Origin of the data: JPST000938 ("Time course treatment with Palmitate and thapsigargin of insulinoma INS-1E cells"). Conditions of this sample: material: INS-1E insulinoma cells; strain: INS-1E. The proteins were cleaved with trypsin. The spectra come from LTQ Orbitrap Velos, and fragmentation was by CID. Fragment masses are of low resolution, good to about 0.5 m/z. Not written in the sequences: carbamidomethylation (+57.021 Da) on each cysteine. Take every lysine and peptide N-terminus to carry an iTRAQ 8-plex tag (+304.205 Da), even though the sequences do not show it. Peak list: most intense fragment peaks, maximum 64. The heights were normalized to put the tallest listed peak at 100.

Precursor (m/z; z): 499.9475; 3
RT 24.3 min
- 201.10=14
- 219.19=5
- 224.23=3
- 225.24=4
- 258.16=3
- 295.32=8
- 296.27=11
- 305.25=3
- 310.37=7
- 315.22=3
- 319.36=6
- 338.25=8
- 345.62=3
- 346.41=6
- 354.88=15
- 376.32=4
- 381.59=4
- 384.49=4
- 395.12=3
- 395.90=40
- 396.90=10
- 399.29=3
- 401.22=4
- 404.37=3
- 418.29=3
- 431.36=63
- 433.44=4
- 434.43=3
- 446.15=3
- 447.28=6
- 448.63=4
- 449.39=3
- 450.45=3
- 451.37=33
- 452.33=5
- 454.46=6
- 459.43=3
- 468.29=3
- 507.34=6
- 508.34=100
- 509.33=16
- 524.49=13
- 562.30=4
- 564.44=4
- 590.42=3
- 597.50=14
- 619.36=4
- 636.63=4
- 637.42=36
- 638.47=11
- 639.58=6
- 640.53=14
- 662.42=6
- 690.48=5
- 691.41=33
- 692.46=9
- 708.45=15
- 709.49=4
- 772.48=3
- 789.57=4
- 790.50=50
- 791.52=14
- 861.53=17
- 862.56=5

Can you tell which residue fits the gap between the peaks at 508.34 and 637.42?
Observed 129.08, residue mass 129.04, matched to glutamate (E).

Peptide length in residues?
The peptide has 9 residues.

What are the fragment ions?
451.37,y1 +K
508.34,y2 +G
637.42,y3 +E
708.45,y4 +A
354.88,y4(2+)
404.37,y5(2+) +V
376.32,b1 +A
447.28,b2 +A
691.41,b4 +DE
790.50,b5 +V
395.90,b5(2+)
861.53,b6 +A
431.36,b6(2+)
524.49,b8(2+) +EG
772.48,b5-H2O
452.33,y1 iso1
509.33,y2 iso1
638.47,y3 iso1
692.46,b4 iso1
709.49,y4 iso1
791.52,b5 iso1
862.56,b6 iso1

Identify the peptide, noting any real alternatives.
1. AADEVAEGK, 0.99

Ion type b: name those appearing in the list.
b1, b2, b4, b5, b6 and b8.